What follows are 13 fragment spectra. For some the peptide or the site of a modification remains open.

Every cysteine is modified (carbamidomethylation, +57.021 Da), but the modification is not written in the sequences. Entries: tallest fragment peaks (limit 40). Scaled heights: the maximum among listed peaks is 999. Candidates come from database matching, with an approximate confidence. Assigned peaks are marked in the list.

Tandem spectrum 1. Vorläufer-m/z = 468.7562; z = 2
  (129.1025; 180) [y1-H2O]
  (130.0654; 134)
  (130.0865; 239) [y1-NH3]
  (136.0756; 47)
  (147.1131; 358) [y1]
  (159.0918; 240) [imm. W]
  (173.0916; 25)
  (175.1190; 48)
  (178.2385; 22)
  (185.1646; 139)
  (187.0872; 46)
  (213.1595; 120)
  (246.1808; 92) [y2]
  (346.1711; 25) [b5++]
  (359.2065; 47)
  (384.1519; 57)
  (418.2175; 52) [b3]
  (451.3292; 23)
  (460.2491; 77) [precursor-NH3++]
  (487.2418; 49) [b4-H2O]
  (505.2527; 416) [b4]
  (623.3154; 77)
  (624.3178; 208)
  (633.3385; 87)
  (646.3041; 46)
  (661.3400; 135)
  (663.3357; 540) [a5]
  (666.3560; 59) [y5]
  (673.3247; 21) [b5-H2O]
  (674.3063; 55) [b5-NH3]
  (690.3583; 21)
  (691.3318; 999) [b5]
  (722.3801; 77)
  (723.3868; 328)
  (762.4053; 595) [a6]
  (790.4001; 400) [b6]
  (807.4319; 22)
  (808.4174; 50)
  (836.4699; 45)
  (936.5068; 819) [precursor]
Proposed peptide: RNFSWVK 0.75

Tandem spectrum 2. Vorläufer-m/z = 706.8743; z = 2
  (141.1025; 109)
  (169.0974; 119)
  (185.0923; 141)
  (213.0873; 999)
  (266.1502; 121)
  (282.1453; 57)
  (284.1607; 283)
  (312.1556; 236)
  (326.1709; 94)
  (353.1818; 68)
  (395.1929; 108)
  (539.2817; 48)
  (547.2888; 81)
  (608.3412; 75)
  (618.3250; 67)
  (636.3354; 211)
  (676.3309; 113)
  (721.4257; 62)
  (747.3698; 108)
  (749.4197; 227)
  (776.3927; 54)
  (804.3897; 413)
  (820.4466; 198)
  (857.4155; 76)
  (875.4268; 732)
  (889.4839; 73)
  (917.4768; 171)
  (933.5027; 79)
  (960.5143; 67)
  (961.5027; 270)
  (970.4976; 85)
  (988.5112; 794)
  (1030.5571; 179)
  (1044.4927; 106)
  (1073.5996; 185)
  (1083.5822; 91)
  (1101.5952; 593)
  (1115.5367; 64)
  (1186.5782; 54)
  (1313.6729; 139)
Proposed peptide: unidentified

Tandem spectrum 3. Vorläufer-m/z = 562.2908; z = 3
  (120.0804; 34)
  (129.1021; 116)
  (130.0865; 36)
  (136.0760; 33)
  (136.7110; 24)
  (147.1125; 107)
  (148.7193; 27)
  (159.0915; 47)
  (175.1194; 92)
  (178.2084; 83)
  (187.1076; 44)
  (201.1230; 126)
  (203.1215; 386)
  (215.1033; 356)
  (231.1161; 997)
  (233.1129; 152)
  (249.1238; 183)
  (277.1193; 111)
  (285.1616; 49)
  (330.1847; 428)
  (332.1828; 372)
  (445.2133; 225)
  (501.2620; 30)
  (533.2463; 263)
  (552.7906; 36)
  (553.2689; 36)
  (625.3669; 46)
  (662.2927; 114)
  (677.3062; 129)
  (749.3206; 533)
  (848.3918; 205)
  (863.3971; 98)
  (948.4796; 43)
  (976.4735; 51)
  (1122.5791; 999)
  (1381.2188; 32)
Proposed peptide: no reliable match

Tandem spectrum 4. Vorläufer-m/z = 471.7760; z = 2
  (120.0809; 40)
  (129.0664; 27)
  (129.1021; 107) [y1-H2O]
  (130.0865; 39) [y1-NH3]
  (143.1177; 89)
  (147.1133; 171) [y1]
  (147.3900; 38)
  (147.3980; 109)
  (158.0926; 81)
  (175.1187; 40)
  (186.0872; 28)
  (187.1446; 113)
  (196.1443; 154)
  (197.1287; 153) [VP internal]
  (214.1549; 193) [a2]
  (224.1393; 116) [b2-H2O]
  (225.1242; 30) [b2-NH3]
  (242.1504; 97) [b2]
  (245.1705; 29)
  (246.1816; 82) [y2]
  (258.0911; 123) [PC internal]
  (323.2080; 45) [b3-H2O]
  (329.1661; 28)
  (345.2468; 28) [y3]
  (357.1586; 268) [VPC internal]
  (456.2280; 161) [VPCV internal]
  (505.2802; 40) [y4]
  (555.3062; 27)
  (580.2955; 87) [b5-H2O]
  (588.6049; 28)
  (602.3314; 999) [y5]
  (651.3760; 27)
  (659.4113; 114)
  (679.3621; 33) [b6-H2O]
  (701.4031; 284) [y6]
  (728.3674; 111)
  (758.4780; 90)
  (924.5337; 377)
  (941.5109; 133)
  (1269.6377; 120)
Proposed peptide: QIVPCVVK 0.99

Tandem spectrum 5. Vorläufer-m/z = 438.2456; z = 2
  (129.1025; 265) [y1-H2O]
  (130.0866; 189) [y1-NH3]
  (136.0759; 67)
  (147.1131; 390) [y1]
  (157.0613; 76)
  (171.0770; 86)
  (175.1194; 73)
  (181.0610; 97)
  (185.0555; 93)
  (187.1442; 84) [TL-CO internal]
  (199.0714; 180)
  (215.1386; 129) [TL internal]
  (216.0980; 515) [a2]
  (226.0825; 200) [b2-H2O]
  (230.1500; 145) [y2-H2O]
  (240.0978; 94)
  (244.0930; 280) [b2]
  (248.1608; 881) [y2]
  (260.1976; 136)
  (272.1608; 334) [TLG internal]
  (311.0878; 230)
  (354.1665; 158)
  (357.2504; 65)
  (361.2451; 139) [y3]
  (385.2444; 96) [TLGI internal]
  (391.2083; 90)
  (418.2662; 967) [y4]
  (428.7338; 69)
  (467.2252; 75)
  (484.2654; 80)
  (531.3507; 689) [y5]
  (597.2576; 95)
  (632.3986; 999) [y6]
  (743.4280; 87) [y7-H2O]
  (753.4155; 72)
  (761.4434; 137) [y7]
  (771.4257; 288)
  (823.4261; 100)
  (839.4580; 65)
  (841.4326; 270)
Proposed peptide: NETLGITK 0.99

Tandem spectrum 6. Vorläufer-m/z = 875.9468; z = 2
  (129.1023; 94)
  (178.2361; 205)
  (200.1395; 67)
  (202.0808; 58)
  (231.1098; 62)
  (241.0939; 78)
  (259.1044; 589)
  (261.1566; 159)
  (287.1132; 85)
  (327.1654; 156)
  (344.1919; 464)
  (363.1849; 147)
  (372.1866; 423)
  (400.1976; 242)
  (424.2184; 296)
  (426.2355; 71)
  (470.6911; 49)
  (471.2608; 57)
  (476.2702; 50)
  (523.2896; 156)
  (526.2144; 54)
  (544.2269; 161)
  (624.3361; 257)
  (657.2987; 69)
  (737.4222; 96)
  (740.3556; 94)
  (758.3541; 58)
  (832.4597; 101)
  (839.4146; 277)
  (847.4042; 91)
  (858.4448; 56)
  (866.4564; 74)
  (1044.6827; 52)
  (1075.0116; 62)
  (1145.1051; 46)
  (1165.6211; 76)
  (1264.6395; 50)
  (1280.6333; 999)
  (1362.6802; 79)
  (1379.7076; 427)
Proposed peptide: no reliable match

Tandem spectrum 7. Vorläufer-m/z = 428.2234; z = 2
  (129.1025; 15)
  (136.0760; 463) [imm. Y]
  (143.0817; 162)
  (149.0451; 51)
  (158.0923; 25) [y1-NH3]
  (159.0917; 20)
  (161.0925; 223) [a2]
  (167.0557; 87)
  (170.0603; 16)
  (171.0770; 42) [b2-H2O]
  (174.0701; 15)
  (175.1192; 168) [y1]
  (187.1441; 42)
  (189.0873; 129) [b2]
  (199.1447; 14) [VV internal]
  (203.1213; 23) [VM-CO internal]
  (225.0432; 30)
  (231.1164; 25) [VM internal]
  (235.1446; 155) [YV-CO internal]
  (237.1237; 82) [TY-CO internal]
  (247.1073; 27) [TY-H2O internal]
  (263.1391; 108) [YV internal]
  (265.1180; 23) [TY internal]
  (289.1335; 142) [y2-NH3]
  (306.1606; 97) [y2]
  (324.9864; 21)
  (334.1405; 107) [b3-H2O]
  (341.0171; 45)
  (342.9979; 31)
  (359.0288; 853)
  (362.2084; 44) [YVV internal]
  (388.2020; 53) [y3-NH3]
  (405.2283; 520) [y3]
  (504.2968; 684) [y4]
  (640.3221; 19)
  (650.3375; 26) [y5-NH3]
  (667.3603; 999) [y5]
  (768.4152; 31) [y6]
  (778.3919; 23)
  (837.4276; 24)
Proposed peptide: STYVVMR 0.98

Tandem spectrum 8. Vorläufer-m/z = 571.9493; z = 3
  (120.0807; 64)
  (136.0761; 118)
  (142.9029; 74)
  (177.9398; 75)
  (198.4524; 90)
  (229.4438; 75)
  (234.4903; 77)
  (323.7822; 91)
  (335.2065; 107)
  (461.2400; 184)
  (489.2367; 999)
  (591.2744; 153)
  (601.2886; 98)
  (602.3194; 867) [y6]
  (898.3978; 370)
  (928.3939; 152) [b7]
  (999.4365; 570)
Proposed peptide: (pyro)-QRDRMEELAGPSVSR 0.60

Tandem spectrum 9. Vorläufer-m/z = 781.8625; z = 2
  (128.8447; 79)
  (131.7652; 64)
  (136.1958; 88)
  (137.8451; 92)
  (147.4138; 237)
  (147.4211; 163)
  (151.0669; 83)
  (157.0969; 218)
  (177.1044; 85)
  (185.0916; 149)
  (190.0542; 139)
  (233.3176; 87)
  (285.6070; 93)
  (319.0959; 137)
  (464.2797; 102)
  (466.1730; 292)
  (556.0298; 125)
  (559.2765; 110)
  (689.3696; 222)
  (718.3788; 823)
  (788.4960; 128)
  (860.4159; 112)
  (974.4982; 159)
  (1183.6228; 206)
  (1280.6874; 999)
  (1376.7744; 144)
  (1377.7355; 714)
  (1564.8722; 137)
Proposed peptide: no reliable match

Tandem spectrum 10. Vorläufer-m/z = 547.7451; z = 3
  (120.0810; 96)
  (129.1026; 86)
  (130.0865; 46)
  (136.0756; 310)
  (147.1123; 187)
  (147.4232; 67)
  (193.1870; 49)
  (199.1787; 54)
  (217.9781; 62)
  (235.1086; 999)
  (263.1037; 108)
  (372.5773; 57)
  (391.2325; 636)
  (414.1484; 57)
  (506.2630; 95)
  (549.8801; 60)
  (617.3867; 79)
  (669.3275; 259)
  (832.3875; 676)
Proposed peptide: no reliable match

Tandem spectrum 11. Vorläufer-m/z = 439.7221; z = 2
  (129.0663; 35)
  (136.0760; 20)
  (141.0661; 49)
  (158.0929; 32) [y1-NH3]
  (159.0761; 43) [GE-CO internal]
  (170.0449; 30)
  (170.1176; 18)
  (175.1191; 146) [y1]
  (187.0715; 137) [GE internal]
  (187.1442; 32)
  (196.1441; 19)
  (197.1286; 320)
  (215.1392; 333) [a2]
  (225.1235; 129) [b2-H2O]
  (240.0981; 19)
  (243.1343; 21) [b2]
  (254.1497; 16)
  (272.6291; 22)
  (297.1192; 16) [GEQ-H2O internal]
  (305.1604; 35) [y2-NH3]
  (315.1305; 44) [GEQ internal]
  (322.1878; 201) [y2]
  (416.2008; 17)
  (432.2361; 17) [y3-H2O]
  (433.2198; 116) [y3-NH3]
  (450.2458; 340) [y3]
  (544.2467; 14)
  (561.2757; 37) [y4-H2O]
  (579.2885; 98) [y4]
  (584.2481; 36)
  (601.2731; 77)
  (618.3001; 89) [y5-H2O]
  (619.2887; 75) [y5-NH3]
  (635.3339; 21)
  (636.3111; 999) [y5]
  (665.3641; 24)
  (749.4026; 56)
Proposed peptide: ELGEQFR 0.98

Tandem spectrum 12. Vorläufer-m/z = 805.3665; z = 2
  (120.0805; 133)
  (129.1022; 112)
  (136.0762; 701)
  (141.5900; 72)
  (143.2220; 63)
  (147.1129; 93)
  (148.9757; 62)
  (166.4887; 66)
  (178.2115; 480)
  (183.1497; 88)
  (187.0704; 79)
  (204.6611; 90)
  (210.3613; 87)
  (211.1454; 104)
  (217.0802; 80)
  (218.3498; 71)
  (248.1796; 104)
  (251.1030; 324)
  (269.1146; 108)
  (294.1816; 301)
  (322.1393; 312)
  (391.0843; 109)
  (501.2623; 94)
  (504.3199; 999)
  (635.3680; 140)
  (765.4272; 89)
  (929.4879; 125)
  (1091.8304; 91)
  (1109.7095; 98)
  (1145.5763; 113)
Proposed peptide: no confident match

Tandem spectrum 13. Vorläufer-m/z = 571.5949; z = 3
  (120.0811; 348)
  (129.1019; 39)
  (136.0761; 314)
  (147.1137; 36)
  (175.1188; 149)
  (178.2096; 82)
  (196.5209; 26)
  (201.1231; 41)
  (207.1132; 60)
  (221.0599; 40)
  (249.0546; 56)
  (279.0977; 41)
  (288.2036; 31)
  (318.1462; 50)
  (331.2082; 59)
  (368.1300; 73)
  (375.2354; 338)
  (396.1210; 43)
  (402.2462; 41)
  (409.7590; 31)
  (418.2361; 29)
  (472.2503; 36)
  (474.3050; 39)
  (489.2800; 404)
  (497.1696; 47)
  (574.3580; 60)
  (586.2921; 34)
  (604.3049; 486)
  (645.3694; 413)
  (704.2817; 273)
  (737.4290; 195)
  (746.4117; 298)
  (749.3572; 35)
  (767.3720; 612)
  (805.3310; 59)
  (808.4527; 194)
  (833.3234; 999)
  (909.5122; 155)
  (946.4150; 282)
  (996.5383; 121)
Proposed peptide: no peptide assigned

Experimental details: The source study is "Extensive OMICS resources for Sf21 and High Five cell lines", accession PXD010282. Species in the dataset: Spodoptera frugiperda and Trichoplusia ni. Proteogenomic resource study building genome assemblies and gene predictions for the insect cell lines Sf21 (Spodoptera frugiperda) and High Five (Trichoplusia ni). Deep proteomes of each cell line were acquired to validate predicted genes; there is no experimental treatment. Digest: trypsin. Processing: isotope clusters collapsed and converted to charge 1; other peaks left as measured.